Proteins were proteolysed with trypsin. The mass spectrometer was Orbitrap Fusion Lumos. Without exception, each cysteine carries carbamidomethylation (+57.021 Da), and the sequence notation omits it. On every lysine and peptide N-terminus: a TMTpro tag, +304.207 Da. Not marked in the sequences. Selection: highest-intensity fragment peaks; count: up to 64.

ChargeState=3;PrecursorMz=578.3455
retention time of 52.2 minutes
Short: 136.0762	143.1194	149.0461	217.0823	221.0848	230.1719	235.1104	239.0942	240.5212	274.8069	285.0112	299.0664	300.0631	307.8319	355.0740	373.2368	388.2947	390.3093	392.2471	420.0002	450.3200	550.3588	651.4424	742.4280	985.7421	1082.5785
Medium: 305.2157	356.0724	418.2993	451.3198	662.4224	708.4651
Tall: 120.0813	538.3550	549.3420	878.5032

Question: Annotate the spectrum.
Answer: 451.3198 -> y1; 538.3550 -> y2; 651.4424 -> y3; 708.4651 -> y4; 418.2993 -> b1; 549.3420 -> b2; 662.4224 -> b3; 878.5032 -> b5; 1082.5785 -> b7; 390.3093 -> a1; 217.0823 -> int. TD; 120.0813 -> imm F; 305.2157 -> whole tag

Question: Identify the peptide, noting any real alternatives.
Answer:
- IMITDFGLSK (99%)